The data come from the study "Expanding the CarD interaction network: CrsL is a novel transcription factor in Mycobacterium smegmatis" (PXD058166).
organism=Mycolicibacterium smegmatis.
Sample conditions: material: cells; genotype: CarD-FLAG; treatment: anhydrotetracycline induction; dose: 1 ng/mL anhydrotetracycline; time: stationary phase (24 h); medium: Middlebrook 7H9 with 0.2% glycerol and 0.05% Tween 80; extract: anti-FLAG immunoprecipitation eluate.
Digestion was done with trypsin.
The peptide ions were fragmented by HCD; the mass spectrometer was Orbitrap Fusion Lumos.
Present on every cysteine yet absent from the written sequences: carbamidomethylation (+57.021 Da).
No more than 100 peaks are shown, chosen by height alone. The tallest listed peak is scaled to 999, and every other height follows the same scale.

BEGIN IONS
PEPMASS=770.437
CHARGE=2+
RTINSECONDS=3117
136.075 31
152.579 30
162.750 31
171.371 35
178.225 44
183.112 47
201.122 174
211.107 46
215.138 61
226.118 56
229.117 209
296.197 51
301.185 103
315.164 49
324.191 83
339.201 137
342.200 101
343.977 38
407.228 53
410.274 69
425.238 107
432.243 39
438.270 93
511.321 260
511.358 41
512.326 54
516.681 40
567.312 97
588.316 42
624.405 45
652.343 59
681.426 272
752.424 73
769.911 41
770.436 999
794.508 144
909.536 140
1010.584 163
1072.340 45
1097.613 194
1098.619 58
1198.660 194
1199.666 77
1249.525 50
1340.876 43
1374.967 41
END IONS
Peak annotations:
301.185  y3
511.321  y5
624.405  y6
681.426  y7
794.508  y8
909.536  y9
1010.584  y10
1097.613  y11
1198.660  y12
229.117  b2
342.200  b3
211.107  b2-18
324.191  b3-18
425.238  b4-18
201.122  a2
770.436  precursor^2
215.138  int. LT
512.326  y5 13C
1098.619  y11 13C
1199.666  y12 13C
Putative peptide: EVLTSTDIGLPLGPK
Assignment confidence: confident
Chemical formula: C69H118N16O23
Calculated monoisotopic mass: 1538.8556 Da
Share of listed intensity explained: 72%
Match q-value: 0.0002